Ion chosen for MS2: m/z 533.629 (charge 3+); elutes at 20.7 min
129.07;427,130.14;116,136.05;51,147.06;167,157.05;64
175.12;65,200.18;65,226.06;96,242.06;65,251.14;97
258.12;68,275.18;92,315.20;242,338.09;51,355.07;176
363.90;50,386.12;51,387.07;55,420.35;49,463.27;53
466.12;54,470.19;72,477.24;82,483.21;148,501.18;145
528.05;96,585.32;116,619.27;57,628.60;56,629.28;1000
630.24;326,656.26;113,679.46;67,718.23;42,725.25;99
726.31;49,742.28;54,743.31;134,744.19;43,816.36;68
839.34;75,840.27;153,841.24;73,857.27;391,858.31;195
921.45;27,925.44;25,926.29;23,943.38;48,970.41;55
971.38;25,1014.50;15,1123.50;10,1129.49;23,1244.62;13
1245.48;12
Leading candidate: KLLDDASNIPQEKK
ID confidence: 99%
Lower-ranked matches: none
Modifications: none; Calculated monoisotopic mass: 1597.8675 Da; Intensity explained: 71%; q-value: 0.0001; Protein: Sulfotransferase (sult6b1.5.L, A0A8J1KMX0); Protein positions: 13-26
Peak assignments: y1-H2O+ (129.07), y1+ (147.06), b2+ (242.06), y2-NH3+ (258.12), y2+ (275.18), y5++ or y8+++ (315.20), b3+ (355.07), y3-H2O+ (386.12), y3-NH3+ (387.07), y8-H2O++ (463.27), b4+ (470.19), b9-NH3++ or b9-H2O++ (477.24), b5+ (585.32), y5+ (629.28), y5+ M+1 (630.24), b6+ (656.26), y12++ (679.46), y6-NH3+ or b7-H2O+ (725.25), y6+ (742.28), b7+ (743.31), b7+ M+1 (744.19), b8+ (857.27), b8+ M+1 (858.31), y8-H2O+ (925.44), y8+ (943.38), b9+ (970.41), b9+ M+1 (971.38), y9+ (1014.50), y10+ (1129.49), y11+ (1244.62), y11+ M+1 (1245.48)

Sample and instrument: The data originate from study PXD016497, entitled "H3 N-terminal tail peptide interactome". Material from Xenopus laevis was analysed. Experimental condition: material: egg extract; extract: biotinylated H3.3 N-terminal tail peptide pull-down, streptavidin beads. Protease for the digest: trypsin. Setup: Orbitrap Fusion, HCD. Fragment masses are of low resolution, good to about 0.5 m/z.